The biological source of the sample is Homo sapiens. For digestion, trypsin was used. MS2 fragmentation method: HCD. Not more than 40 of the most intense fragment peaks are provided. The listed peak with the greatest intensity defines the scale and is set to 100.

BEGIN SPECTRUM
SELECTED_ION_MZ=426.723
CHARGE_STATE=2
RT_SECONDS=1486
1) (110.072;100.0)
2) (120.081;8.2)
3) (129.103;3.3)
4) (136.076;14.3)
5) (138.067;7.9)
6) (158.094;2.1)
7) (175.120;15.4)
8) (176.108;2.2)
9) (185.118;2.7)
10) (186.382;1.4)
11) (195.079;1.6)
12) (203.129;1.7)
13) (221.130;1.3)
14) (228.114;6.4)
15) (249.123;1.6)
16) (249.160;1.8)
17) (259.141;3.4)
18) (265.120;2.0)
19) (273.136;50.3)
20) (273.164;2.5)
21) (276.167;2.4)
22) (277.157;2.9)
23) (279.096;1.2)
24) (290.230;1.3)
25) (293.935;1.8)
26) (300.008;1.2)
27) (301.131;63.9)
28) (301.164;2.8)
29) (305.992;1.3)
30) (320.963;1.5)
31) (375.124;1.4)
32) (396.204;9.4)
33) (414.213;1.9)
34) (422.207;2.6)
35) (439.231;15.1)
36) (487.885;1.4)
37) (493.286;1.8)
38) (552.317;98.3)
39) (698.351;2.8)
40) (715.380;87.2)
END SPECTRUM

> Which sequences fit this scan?
HYLYTR (confidence 0.99)

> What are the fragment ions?
110.072 [imm(H)]; 136.076 [imm(Y)]; 158.094 [y1-NH3]; 175.120 [y1]; 249.160 [internal YL-CO]; 259.141 [y2-NH3]; 265.120 [internal YT]; 273.136 [a2]; 276.167 [y2]; 277.157 [internal YL]; 301.131 [b2]; 396.204 [b3-H2O]; 414.213 [b3]; 422.207 [y3-NH3]; 439.231 [y3]; 552.317 [y4]; 698.351 [y5-NH3]; 715.380 [y5]

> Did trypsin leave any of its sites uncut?
There are none.

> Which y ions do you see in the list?
y1, y2, y3, y4 and y5.

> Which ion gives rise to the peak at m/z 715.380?
The m/z 715.380 peak is y5, meaning the last 5 residues (YLYTR), charge 1+.

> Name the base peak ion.
m/z 110.072 is due to imm(H), that is, the immonium ion of histidine.